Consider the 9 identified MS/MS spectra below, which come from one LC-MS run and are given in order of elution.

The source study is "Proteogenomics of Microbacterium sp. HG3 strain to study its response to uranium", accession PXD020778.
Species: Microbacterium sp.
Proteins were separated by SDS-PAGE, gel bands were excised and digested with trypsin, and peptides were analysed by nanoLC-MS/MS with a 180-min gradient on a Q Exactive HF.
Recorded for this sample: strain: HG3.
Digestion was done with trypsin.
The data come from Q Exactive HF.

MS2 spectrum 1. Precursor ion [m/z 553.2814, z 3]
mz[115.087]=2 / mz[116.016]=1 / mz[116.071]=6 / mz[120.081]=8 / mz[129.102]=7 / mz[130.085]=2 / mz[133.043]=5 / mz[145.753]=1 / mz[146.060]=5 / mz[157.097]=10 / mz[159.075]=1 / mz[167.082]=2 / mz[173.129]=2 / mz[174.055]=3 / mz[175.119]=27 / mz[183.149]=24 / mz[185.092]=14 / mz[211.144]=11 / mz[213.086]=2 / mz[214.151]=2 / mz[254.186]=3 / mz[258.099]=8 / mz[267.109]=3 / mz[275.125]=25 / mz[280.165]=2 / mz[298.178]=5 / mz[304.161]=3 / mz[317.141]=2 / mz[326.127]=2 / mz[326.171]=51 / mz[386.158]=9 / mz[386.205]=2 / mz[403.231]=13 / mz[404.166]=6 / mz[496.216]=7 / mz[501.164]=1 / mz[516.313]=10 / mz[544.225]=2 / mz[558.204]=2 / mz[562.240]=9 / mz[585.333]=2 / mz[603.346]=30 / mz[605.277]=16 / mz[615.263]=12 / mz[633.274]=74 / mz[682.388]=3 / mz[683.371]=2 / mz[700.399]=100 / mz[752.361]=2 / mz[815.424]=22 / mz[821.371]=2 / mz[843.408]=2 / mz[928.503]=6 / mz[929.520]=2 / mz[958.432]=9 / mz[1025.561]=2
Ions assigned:
m/z 175.119: y1
m/z 304.161: y2
m/z 403.231: y3
m/z 516.313: y4
m/z 603.346: y5
m/z 700.399: y6
m/z 815.424: y7
m/z 928.503: y8
m/z 1025.561: y9
m/z 275.125: b2
m/z 404.166: b3
m/z 562.240: b5
m/z 633.274: b6
m/z 317.141: b6^2+
m/z 843.408: b8
m/z 958.432: b9
m/z 386.205: y3-NH3
m/z 585.333: y5-H2O
m/z 682.388: y6-H2O
m/z 683.371: y6-NH3
m/z 386.158: b3-H2O
m/z 544.225: b5-H2O
m/z 615.263: b6-H2O
m/z 605.277: a6
m/z 157.097: internal-PS-CO
m/z 159.075: internal-TG
m/z 167.082: internal-PS-H2O
m/z 183.149: internal-PL-CO
m/z 185.092: internal-PS
m/z 211.144: internal-PL
m/z 213.086: internal-DP
m/z 267.109: internal-HE
m/z 280.165: internal-PSI-H2O
m/z 298.178: internal-PSI
m/z 326.171: internal-PLD
First choice: HHETGAPLDPSIVER (almost certain, 99%)

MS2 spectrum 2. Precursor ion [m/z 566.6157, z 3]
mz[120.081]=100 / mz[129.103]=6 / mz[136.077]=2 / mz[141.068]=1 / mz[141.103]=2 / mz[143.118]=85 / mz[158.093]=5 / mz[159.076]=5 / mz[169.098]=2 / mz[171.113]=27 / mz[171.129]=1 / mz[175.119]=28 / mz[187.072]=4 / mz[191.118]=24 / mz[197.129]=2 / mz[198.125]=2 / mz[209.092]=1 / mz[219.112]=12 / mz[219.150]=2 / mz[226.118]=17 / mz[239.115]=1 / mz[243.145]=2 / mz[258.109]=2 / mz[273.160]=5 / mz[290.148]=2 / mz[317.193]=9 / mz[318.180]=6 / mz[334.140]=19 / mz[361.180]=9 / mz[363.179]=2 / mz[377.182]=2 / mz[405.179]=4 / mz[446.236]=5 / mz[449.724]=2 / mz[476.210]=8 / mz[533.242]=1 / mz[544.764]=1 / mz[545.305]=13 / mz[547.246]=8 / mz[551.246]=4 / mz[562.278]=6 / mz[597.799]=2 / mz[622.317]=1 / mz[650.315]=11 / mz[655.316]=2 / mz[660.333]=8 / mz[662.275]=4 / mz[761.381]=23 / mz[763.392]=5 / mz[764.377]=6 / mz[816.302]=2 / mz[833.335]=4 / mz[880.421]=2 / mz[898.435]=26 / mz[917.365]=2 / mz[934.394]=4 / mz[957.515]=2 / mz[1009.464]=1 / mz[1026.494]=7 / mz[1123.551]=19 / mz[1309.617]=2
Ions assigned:
m/z 175.119: y1
m/z 317.193: y3
m/z 446.236: y4
m/z 545.305: y5
m/z 273.160: y5^2+
m/z 660.333: y6
m/z 761.381: y7
m/z 898.435: y8
m/z 449.724: y8^2+
m/z 1026.494: y9
m/z 1123.551: y10
m/z 562.278: y10^2+
m/z 597.799: y11^2+
m/z 1309.617: y12
m/z 655.316: y12^2+
m/z 171.113: b2
m/z 318.180: b3
m/z 158.093: y1-NH3
m/z 880.421: y8-H2O
m/z 1009.464: y9-NH3
m/z 143.118: a2
m/z 141.103: internal-AP-CO
m/z 159.076: internal-AD-CO
m/z 169.098: internal-AP
m/z 187.072: internal-AD
m/z 191.118: internal-FA-CO
m/z 198.125: internal-PQ-CO
m/z 219.112: internal-FA
m/z 226.118: internal-PQ
m/z 239.115: internal-HT
m/z 258.109: internal-ADA
m/z 334.140: internal-FAD
m/z 363.179: internal-PQH
m/z 405.179: internal-FADA
m/z 120.081: F immonium
First choice: AVFADAPQHTDVEAAR (almost certain, 99%)

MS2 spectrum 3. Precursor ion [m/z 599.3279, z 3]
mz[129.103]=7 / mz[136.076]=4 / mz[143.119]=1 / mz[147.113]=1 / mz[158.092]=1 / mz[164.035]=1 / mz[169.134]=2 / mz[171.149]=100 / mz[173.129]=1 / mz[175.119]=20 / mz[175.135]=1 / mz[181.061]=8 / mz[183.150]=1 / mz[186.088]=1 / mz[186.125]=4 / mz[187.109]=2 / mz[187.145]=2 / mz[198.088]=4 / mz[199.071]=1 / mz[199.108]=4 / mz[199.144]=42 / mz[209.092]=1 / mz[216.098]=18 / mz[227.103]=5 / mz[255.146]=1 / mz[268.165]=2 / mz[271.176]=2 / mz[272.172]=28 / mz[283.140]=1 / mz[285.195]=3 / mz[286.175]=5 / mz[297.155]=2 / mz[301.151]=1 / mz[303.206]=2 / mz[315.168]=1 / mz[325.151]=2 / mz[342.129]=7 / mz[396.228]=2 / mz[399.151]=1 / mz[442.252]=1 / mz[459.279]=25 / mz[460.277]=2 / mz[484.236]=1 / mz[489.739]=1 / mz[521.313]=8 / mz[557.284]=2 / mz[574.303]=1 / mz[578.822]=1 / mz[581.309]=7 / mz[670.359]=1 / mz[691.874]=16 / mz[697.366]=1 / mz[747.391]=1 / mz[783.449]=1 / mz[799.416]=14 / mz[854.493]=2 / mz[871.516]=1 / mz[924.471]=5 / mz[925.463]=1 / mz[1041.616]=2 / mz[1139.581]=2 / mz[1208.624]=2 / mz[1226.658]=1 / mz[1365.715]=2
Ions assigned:
m/z 175.119: y1
m/z 459.279: y4
m/z 574.303: y5
m/z 871.516: y8
m/z 1041.616: y10
m/z 521.313: y10^2+
m/z 578.822: y11^2+
m/z 691.874: y13^2+
m/z 799.416: y15^2+
m/z 199.144: b2
m/z 286.175: b3
m/z 925.463: b9
m/z 158.092: y1-NH3
m/z 442.252: y4-NH3
m/z 557.284: y5-NH3
m/z 670.359: y6-NH3
m/z 783.449: y7-NH3
m/z 854.493: y8-NH3
m/z 1365.715: y13-NH3
m/z 747.391: y14-NH3^2+
m/z 268.165: b3-H2O
m/z 396.228: b4-H2O
m/z 171.149: a2
m/z 187.109: internal-VS
m/z 198.088: internal-SQ-H2O
m/z 199.108: internal-PE-CO
m/z 209.092: internal-PE-H2O
m/z 216.098: internal-SQ
m/z 227.103: internal-PE
m/z 297.155: internal-VSQ-H2O
m/z 315.168: internal-VSQ
m/z 342.129: internal-PED
m/z 399.151: internal-PEDG
First choice: VVSQPEDGLALLDAGRR (almost certain, 99%)

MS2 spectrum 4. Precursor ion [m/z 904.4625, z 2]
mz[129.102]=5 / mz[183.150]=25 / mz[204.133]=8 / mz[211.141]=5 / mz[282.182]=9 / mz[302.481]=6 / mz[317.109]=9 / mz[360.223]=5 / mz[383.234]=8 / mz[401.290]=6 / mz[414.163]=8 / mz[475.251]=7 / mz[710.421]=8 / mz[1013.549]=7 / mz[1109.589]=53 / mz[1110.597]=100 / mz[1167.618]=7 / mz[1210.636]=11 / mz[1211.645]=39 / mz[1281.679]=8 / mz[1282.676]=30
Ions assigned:
m/z 401.290: y3
m/z 710.421: y6
m/z 1109.589: y10
m/z 1210.636: y11
m/z 1281.679: y12
m/z 317.109: b3
m/z 414.163: b4
m/z 282.182: internal-PIA
First choice: SDNPIATPQSSPPDILR (highly likely, 90%)

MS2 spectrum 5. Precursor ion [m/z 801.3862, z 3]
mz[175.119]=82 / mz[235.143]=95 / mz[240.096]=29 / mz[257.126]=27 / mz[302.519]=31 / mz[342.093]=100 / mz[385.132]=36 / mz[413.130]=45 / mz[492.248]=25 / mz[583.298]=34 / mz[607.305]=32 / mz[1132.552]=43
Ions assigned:
m/z 175.119: y1
m/z 583.298: y5
m/z 1132.552: y10
m/z 342.093: b3
m/z 413.130: b4
m/z 385.132: a4
m/z 257.126: internal-QQ
First choice: [Gln->pyro-Glu]-QDDAQQEFLVLHNQAVAHAER (highly likely, 90%)

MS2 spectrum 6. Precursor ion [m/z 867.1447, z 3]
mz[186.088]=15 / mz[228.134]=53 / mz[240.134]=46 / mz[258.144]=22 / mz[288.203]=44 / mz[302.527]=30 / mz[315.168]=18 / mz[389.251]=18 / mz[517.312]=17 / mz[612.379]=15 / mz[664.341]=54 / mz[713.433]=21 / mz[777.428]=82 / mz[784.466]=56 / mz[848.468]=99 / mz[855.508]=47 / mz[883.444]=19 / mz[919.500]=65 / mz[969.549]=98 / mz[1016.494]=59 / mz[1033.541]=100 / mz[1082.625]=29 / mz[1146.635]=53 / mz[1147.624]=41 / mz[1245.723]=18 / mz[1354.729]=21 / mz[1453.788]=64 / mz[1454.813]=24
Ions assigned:
m/z 288.203: y2
m/z 389.251: y3
m/z 517.312: y4
m/z 664.341: y5
m/z 777.428: y6
m/z 848.468: y7
m/z 919.500: y8
m/z 1033.541: y9
m/z 1146.635: y10
m/z 1245.723: y11
m/z 258.144: b3
m/z 1354.729: b13
m/z 1453.788: b14
m/z 713.433: y6-CH4SO
m/z 784.466: y7-CH4SO
m/z 855.508: y8-CH4SO
m/z 969.549: y9-CH4SO
m/z 1082.625: y10-CH4SO
m/z 240.134: b3-H2O
m/z 1147.624: b22-H2O^2+
m/z 186.088: internal-NA
m/z 228.134: internal-LN
m/z 315.168: internal-GSLG
First choice: IGSLGLLERENATVLNAALM[Oxidation]QTLR (highly likely, 90%)

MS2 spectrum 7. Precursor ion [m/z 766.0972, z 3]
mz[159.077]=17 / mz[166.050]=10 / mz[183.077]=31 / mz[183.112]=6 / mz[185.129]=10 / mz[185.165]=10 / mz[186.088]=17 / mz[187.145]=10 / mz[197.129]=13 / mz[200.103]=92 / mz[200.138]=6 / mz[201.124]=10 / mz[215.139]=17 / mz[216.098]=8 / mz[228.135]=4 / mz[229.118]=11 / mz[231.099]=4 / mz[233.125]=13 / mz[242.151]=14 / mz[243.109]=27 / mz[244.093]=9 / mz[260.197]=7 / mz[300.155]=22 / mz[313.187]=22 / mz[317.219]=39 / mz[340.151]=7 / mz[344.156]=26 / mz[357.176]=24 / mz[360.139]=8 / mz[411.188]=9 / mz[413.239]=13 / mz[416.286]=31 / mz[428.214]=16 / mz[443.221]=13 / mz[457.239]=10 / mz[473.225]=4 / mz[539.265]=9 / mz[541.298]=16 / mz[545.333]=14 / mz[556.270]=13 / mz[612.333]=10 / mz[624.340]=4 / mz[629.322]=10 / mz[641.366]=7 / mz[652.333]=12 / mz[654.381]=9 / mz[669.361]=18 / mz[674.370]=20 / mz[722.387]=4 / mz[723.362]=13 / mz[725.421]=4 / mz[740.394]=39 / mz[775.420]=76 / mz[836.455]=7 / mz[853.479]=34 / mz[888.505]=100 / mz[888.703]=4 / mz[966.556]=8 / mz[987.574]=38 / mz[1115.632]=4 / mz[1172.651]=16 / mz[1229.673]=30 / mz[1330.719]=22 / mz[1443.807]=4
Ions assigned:
m/z 260.197: y2
m/z 317.219: y3
m/z 416.286: y4
m/z 545.333: y5
m/z 674.370: y6
m/z 775.420: y7
m/z 888.505: y8
m/z 987.574: y9
m/z 1115.632: y10
m/z 1172.651: y11
m/z 1229.673: y12
m/z 1330.719: y13
m/z 1443.807: y14
m/z 200.103: b2
m/z 313.187: b3
m/z 556.270: b5
m/z 669.361: b6
m/z 740.394: b7
m/z 853.479: b8
m/z 966.556: b9
m/z 183.077: b2-NH3
m/z 652.333: b6-NH3
m/z 722.387: b7-H2O
m/z 723.362: b7-NH3
m/z 836.455: b8-NH3
m/z 641.366: a6
m/z 159.077: internal-TG
m/z 185.129: internal-IA
m/z 186.088: internal-GQ
m/z 187.145: internal-LT-CO
m/z 197.129: internal-LT-H2O
m/z 200.138: internal-QV-CO
m/z 201.124: internal-DI-CO
m/z 215.139: internal-LT
m/z 216.098: internal-TGG
m/z 228.135: internal-QV
m/z 229.118: internal-DI
m/z 231.099: internal-TE
m/z 242.151: internal-QL
m/z 243.109: internal-GGQ
m/z 244.093: internal-QD
m/z 300.155: internal-DIA
m/z 344.156: internal-TGGQ
m/z 357.176: internal-LQD
m/z 360.139: internal-TEE
m/z 413.239: internal-DIAI
m/z 428.214: internal-QDIA
m/z 473.225: internal-ITEE
First choice: AQLQDIAILTGGQVITEEVGLK (almost certain, 98%)

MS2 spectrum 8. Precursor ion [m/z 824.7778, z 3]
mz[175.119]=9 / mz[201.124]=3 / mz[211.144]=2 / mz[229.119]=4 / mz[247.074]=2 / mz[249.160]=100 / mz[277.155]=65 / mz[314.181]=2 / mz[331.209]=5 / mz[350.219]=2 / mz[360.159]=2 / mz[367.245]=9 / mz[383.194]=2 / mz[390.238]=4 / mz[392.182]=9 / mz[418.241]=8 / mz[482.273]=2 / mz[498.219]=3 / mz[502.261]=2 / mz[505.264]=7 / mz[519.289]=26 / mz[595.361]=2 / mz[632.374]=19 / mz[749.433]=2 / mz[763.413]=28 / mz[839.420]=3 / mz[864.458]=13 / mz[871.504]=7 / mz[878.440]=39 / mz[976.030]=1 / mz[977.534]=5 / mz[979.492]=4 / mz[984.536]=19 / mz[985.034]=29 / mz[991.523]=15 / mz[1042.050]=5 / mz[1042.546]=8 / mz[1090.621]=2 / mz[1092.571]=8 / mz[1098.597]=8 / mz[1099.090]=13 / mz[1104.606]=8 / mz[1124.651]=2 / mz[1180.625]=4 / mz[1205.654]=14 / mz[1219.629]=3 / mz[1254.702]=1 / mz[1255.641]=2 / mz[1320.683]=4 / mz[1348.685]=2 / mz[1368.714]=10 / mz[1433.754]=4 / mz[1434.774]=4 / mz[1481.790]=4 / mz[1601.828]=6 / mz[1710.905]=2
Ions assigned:
m/z 175.119: y1
m/z 331.209: y3
m/z 418.241: y4
m/z 519.289: y5
m/z 632.374: y6
m/z 763.413: y7
m/z 878.440: y8
m/z 991.523: y9
m/z 1104.606: y10
m/z 1219.629: y11
m/z 1348.685: y12
m/z 1601.828: y15
m/z 984.536: y18^2+
m/z 1042.050: y19^2+
m/z 1098.597: y20^2+
m/z 277.155: b2
m/z 390.238: b3
m/z 505.264: b4
m/z 871.504: b7
m/z 1124.651: b10
m/z 1368.714: b12
m/z 1481.790: b13
m/z 977.534: b17^2+
m/z 314.181: y3-NH3
m/z 502.261: y5-NH3
m/z 976.030: y18-NH3^2+
m/z 249.160: a2
m/z 201.124: internal-LD-CO
m/z 211.144: internal-PL
m/z 229.119: internal-LD
m/z 247.074: internal-DM
m/z 360.159: internal-LDM
m/z 367.245: internal-PLR
m/z 383.194: internal-PGVE
m/z 392.182: internal-YLD
m/z 482.273: internal-DPLR
m/z 498.219: internal-PGVED
m/z 985.034: y18^2+ iso1
m/z 1042.546: y19^2+ iso1
m/z 1099.090: y20^2+ iso1
First choice: IYLDPLRPGVEDLLDMITSGVR (almost certain, 99%)

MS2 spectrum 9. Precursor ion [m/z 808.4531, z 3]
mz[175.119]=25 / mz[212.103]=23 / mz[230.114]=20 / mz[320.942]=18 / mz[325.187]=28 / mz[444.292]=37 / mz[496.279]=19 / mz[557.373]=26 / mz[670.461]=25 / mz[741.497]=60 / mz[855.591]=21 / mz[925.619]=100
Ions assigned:
m/z 175.119: y1
m/z 444.292: y4
m/z 557.373: y5
m/z 670.461: y6
m/z 741.497: y7
m/z 925.619: y9
m/z 230.114: b3
m/z 212.103: b3-H2O
m/z 325.187: b4-H2O
m/z 496.279: internal-PDALV
First choice: AGTLPDALVC[Carbamidomethyl]ASDQVAIALIGVLR (highly likely, 90%)